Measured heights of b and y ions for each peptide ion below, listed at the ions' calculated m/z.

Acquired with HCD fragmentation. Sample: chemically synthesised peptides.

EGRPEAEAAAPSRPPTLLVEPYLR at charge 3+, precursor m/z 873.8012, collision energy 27
mass=175.119;height=32 "y1"
mass=343.172;height=42 "b3"
mass=548.319;height=71 "y4"
mass=569.268;height=15 "b5"
mass=649.379;height=26 "y11^2"
mass=661.826;height=65 "b13^2"
mass=769.348;height=15 "b7"
mass=819.472;height=12 "y14^2"
mass=840.385;height=5 "b8"
mass=854.991;height=5 "y15^2"
mass=865.945;height=7 "b17^2"
mass=926.028;height=29 "y17^2"
mass=972.021;height=8 "b19^2"
mass=990.549;height=6 "y18^2"
mass=1036.542;height=100 "b20^2"
mass=1139.115;height=55 "y21^2"
mass=1166.600;height=9 "b22^2"
mass=1223.142;height=15 "b23^2"
mass=1297.751;height=33 "y11"

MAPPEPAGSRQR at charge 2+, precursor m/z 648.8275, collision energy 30
mass=175.119;height=3 "y1"
mass=203.085;height=3 "b2"
mass=300.138;height=2 "b3"
mass=303.178;height=2 "y2"
mass=386.215;height=15 "y7^2"
mass=450.736;height=1 "y8^2"
mass=499.262;height=5 "y9^2"
mass=526.233;height=1 "b5"
mass=547.789;height=100 "y10^2"
mass=583.307;height=7 "y11^2"
mass=771.422;height=9 "y7"
mass=900.465;height=1 "y8"
mass=997.517;height=7 "y9"
mass=1094.570;height=2 "y10"

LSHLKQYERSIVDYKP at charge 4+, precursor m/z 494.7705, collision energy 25
mass=116.071;height=100 "y1"
mass=201.123;height=14 "b2"
mass=244.166;height=4 "y2"
mass=290.184;height=3 "b5^2"
mass=338.182;height=11 "b3"
mass=354.214;height=5 "b6^2"
mass=385.880;height=2 "b9^3"
mass=407.229;height=25 "y3"
mass=435.745;height=2 "b7^2"
mass=451.266;height=8 "b4"
mass=452.586;height=9 "b11^3"
mass=466.574;height=3 "y11^3"
mass=485.609;height=7 "b12^3"
mass=489.274;height=7 "y8^2"
mass=509.272;height=4 "y12^3"
mass=522.256;height=12 "y4"
mass=523.951;height=47 "b13^3"
mass=546.966;height=11 "y13^3"
mass=553.796;height=5 "y9^2"
mass=578.305;height=6 "b14^3"
mass=578.317;height=6 "b9^2"
mass=579.361;height=7 "b5"
mass=592.653;height=35 "y14^3"
mass=621.004;height=15 "b15^3"
mass=621.664;height=49 "y15^3"
mass=621.833;height=4 "b10^2"
mass=635.327;height=14 "y10^2"
mass=678.375;height=15 "b11^2"
mass=699.357;height=6 "y11^2"
mass=727.909;height=7 "b12^2"
mass=785.423;height=48 "b13^2"
mass=819.946;height=2 "y13^2"
mass=866.954;height=44 "b14^2"

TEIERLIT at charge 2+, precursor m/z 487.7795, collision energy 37
mass=120.066;height=17 "y1"
mass=231.098;height=55 "b2"
mass=233.150;height=3 "y2"
mass=315.166;height=10 "b5^2"
mass=344.182;height=2 "b3"
mass=346.234;height=1 "y3"
mass=371.708;height=1 "b6^2"
mass=473.224;height=1 "b4"
mass=502.335;height=14 "y4"
mass=629.325;height=38 "b5"
mass=631.377;height=40 "y5"
mass=742.409;height=18 "b6"
mass=744.461;height=100 "y6"
mass=855.493;height=8 "b7"
mass=873.504;height=12 "y7"

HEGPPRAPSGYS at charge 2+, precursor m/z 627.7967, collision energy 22
mass=267.109;height=71 "b2"
mass=269.113;height=2 "y2"
mass=324.130;height=11 "b3"
mass=465.233;height=4 "b9^2"
mass=493.744;height=2 "b10^2"
mass=510.219;height=6 "y5"
mass=559.267;height=8 "y11^2"
mass=575.275;height=37 "b11^2"
mass=581.257;height=3 "y6"
mass=674.337;height=2 "b6"
mass=737.358;height=2 "y7"
mass=745.374;height=4 "b7"
mass=931.463;height=22 "y9"
mass=986.480;height=3 "b10"
mass=988.485;height=100 "y10"
mass=1117.527;height=24 "y11"

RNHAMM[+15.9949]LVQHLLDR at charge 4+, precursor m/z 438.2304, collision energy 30
mass=175.119;height=67 "y1"
mass=204.609;height=51 "b3^2"
mass=240.127;height=53 "b4^2"
mass=258.661;height=4 "y4^2"
mass=271.151;height=19 "b2"
mass=290.146;height=15 "y2"
mass=305.648;height=27 "b5^2"
mass=327.190;height=30 "y5^2"
mass=379.165;height=85 "b6^2"
mass=403.230;height=100 "y3"
mass=408.210;height=91 "b3"
mass=412.203;height=8 "b10^3"
mass=424.558;height=5 "y10^3"
mass=435.707;height=56 "b7^2"
mass=440.754;height=18 "y7^2"
mass=479.247;height=37 "b4"
mass=485.241;height=19 "b8^2"
mass=497.296;height=20 "y8^2"
mass=516.314;height=97 "y4"
mass=549.271;height=18 "b9^2"
mass=570.813;height=26 "y9^2"
mass=610.288;height=11 "b5"
mass=636.334;height=14 "y10^2"
mass=653.373;height=50 "y5"
mass=757.323;height=5 "b6"
mass=781.432;height=28 "y6"
mass=870.407;height=5 "b7"
mass=880.500;height=15 "y7"
mass=969.476;height=7 "b8"
mass=993.584;height=5 "y8"
mass=1097.534;height=5 "b9"

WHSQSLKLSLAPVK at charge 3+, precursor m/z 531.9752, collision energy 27
mass=147.113;height=58 "y1"
mass=324.146;height=48 "b2"
mass=343.234;height=28 "y3"
mass=414.271;height=8 "y4"
mass=428.287;height=9 "y8^2"
mass=490.769;height=14 "b8^2"
mass=527.355;height=6 "y5"
mass=528.345;height=6 "y10^2"
mass=614.387;height=44 "y6"
mass=626.346;height=19 "b11^2"
mass=635.890;height=100 "y12^2"
mass=674.872;height=13 "b12^2"
mass=704.420;height=51 "y13^2"
mass=724.406;height=12 "b13^2"
mass=727.471;height=44 "y7"
mass=739.352;height=20 "b6"
mass=855.566;height=5 "y8"
mass=867.447;height=6 "b7"

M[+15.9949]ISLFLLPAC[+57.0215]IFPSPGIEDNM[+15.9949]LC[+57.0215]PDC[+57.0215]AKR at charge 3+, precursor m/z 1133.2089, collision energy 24
mass=175.119;height=5 "y1"
mass=261.127;height=27 "b2"
mass=348.159;height=13 "b3"
mass=374.251;height=1 "y3"
mass=461.243;height=9 "b4"
mass=534.282;height=8 "y4"
mass=608.311;height=25 "b5"
mass=640.781;height=3 "y10^2"
mass=721.395;height=42 "b6"
mass=746.361;height=8 "y6"
mass=762.816;height=1 "y12^2"
mass=834.479;height=46 "b7"
mass=896.395;height=5 "y15^2"
mass=906.392;height=2 "y7"
mass=988.437;height=11 "y17^2"
mass=1002.569;height=1 "b9"
mass=1019.476;height=1 "y8"
mass=1061.971;height=7 "y18^2"
mass=1118.513;height=3 "y19^2"
mass=1198.529;height=3 "y20^2"
mass=1234.047;height=2 "y21^2"
mass=1280.554;height=4 "y10"
mass=1282.574;height=100 "y22^2"
mass=1339.116;height=16 "y23^2"
mass=1395.658;height=10 "y24^2"
mass=1422.752;height=2 "b12"
mass=1469.192;height=6 "y25^2"
mass=1525.734;height=2 "y26^2"
mass=1569.250;height=3 "y27^2"
mass=1791.782;height=1 "y15"
mass=1975.867;height=2 "y17"

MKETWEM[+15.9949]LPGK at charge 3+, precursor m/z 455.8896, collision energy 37
mass=147.113;height=15 "y1"
mass=151.097;height=1 "y3^2"
mass=204.134;height=29 "y2"
mass=260.143;height=8 "b2"
mass=301.187;height=100 "y3"
mass=338.660;height=1 "b5^2"
mass=389.185;height=6 "b3"
mass=414.271;height=14 "y4"
mass=490.233;height=3 "b4"
mass=561.307;height=7 "y5"
mass=617.810;height=1 "y10^2"
mass=676.312;height=3 "b5"
mass=690.349;height=5 "y6"
mass=805.355;height=2 "b6"
mass=876.428;height=1 "y7"

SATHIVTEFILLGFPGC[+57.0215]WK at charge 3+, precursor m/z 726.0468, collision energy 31
mass=324.152;height=4 "y5^2"
mass=333.192;height=10 "y2"
mass=397.183;height=4 "b4"
mass=493.223;height=3 "y3"
mass=493.751;height=17 "b9^2"
mass=510.267;height=16 "b5"
mass=550.293;height=12 "b10^2"
mass=609.336;height=18 "b6"
mass=647.297;height=100 "y5"
mass=710.383;height=4 "b7"
mass=794.365;height=20 "y6"
mass=839.426;height=32 "b8"
mass=851.387;height=88 "y7"
mass=964.471;height=26 "y8"
mass=986.494;height=74 "b9"
mass=1077.555;height=11 "y9"
mass=1099.578;height=51 "b10"
mass=1212.662;height=11 "b11"

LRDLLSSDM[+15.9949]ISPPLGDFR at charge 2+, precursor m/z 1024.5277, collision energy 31
mass=175.119;height=9 "y1"
mass=270.192;height=3 "b2"
mass=322.187;height=100 "y2"
mass=385.219;height=9 "b3"
mass=437.214;height=1 "y3"
mass=494.236;height=2 "y4"
mass=611.388;height=3 "b5"
mass=704.373;height=2 "y6"
mass=801.425;height=16 "y7"
mass=888.457;height=6 "y8"
mass=900.479;height=31 "b8"
mass=1001.541;height=3 "y9"
mass=1047.514;height=1 "b9"
mass=1148.577;height=7 "y10"
mass=1247.630;height=3 "b11"
mass=1350.636;height=1 "y12"
mass=1437.668;height=2 "y13"
mass=1550.752;height=1 "y14"
mass=1726.868;height=9 "b16"

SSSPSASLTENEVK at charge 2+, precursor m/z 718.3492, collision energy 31
mass=147.113;height=8 "y1"
mass=175.071;height=6 "b2"
mass=246.181;height=11 "y2"
mass=262.103;height=2 "b3"
mass=375.224;height=3 "y3"
mass=489.267;height=9 "y4"
mass=587.801;height=100 "y11^2"
mass=618.309;height=8 "y5"
mass=631.317;height=24 "y12^2"
mass=719.357;height=38 "y6"
mass=832.441;height=19 "y7"
mass=919.473;height=55 "y8"
mass=990.510;height=33 "y9"
mass=1077.542;height=34 "y10"
mass=1174.595;height=39 "y11"

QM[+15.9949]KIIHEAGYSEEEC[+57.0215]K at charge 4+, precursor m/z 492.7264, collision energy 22
mass=147.113;height=7 "y1"
mass=276.101;height=2 "b2"
mass=283.118;height=6 "y4^2"
mass=307.143;height=17 "y2"
mass=347.639;height=7 "y5^2"
mass=391.155;height=13 "y6^2"
mass=425.545;height=7 "b11^3"
mass=436.186;height=35 "y3"
mass=468.559;height=3 "b12^3"
mass=512.766;height=23 "b9^2"
mass=565.229;height=100 "y4"
mass=594.298;height=62 "b10^2"
mass=637.814;height=40 "b11^2"
mass=694.271;height=30 "y5"
mass=702.335;height=26 "b12^2"
mass=766.856;height=2 "b13^2"
mass=781.303;height=11 "y6"